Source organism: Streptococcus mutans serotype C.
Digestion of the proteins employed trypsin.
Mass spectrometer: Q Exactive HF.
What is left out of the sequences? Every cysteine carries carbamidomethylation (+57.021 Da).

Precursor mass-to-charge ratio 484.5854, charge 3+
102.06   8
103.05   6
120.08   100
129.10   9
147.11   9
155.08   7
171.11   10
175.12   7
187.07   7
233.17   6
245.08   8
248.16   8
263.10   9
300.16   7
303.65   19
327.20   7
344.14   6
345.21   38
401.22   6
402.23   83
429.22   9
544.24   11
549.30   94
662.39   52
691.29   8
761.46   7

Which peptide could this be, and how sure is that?
  EGLFDEVIFGPTK (secure, 99%)

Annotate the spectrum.
m/z 120.08: imm F
m/z 549.30: y5
m/z 402.23: y4
m/z 662.39: y6
m/z 345.21: y3
m/z 544.24: b5-H2O
m/z 171.11: GL internal
m/z 147.11: y1
m/z 263.10: FD internal
m/z 429.22: b4-H2O
m/z 129.10: y1-H2O
m/z 691.29: b6
m/z 248.16: y2
m/z 245.08: DE internal
m/z 102.06: a1
m/z 187.07: b2
m/z 300.16: b3
m/z 155.08: GP internal
m/z 761.46: y7
m/z 327.20: y3-H2O
m/z 344.14: DEV internal